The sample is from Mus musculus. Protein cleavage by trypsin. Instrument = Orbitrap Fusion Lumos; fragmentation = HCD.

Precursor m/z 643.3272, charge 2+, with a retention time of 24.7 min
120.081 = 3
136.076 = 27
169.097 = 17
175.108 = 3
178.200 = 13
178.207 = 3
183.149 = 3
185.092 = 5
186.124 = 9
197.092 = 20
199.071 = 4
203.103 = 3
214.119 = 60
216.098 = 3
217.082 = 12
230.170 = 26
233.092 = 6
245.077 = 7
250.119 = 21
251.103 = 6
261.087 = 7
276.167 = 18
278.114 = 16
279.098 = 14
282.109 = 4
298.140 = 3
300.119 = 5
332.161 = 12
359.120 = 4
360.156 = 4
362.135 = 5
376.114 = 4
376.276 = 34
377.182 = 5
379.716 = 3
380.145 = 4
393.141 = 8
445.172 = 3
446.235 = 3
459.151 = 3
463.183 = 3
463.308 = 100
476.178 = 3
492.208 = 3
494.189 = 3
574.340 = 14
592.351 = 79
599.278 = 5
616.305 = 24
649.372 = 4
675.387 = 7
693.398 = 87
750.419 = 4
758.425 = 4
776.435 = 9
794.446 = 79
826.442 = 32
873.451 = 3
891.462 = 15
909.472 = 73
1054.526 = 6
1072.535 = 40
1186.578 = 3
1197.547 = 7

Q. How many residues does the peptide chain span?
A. 9 amino acid residues.

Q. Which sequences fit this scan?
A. VNYDTTESK[+229.1629]
Certainty: secure, 99%
Competing matches: n/a

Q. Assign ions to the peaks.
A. 463.31 y2 | 693.40 y4 | 794.45 y5 | 592.35 y3 | 909.47 y6 | 214.12 b2 | 1072.54 y7 | 376.28 y1 | 136.08 immonium Y | 230.17 tag ion | 250.12 internal NY-CO | 197.09 b2-NH3 | 278.11 internal NY | 891.46 y6-H2O | 574.34 y3-H2O | 279.10 internal YD | 217.08 internal DT | 186.12 a2 | 776.44 y5-H2O | 393.14 internal NYD | 675.39 y4-H2O | 1054.53 y7-H2O | 251.10 internal YD-CO | 377.18 b3 | 185.09 internal TT-H2O | 362.14 internal YDT-H2O | 360.16 b3-NH3 | 199.07 internal DT-H2O | 380.15 internal YDT | 1186.58 y8 | 492.21 b4 | 203.10 internal TT | 494.19 internal NYDT | 446.24 y6-H2O^2+ | 175.11 internal TT-CO

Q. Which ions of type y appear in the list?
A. y1, y2, y3, y4, y5, y6, y7 and y8.